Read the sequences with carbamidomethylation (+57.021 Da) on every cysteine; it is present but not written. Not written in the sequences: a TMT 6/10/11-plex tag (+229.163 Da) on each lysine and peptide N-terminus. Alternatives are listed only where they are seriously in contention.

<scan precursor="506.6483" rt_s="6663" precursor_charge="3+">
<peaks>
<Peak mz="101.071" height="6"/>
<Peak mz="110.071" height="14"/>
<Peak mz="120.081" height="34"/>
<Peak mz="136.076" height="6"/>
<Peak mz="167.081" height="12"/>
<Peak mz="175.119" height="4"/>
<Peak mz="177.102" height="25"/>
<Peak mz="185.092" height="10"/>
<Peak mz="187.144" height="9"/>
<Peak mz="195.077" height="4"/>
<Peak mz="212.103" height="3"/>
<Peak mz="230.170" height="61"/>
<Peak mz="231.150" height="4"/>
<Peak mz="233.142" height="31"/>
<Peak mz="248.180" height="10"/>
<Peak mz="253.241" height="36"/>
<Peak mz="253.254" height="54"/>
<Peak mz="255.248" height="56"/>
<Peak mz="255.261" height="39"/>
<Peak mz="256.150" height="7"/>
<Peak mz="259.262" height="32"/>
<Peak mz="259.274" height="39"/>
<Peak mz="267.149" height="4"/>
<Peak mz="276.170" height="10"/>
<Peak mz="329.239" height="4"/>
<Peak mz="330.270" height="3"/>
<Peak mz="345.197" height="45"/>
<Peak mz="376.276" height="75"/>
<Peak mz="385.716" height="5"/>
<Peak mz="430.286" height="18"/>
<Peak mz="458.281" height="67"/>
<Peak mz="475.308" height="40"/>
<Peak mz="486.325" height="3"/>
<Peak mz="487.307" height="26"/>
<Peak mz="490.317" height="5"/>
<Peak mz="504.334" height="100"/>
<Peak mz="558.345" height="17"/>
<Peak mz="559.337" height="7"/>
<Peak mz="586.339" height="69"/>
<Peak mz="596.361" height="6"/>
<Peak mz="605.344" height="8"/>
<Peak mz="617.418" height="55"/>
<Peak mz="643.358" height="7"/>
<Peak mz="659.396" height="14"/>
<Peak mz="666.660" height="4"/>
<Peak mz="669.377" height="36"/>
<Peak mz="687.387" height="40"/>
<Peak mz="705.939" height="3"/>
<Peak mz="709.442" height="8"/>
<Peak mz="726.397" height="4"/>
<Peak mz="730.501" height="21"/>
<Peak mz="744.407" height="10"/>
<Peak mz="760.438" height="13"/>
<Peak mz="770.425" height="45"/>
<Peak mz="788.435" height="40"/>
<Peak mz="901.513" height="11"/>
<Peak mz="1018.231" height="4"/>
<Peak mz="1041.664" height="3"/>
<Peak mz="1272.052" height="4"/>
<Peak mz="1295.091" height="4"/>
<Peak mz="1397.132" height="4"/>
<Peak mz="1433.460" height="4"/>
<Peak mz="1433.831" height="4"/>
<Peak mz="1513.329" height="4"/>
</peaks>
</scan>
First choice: DLQTTIIQK
Conf.: very strong
Mods: only the fixed ones
Elemental formula: C62[13C]8H122N14[15N]2O20
Theoretical neutral mass: 1516.9230 Da
Mass error: +0.0 ppm
Matched intensity: 56%
Backbone bonds with an ion: 8 of 8
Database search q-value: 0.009
Protein match: AFG3 family protein (MGAL_10B040840, A0A8B6DJM9)
Residues: 515-523
Precursor neutral mass: 1516.923 Da
Assignments: 376.28 (y1); 504.33 (y2); 617.42 (y3); 730.50 (y4); 345.20 (b1); 458.28 (b2); 586.34 (b3); 687.39 (b4); 788.44 (b5); 901.51 (b6); 486.33 (y2-H2O); 487.31 (y2-NH3); 669.38 (b4-H2O); 770.43 (b5-H2O); 430.29 (a2); 558.35 (a3); 659.40 (a4); 760.44 (a5); 101.07 (immonium Q); 230.17 (tag ion)

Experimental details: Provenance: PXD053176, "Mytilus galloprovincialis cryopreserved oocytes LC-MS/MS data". The sample was sourced from Mytilus galloprovincialis. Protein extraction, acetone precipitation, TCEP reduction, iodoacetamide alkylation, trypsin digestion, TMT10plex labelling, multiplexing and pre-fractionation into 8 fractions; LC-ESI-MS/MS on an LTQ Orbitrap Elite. Conditions of this sample: material: oocytes; multiplexed conditions: seawater control, DMSO 1.5 M, ethylene glycol 1.5 M, each cryoprotectant with flash freezing or monitored slow freezing; fraction: 5. Digestion protease: trypsin. Mass spectrometer: LTQ Orbitrap Elite.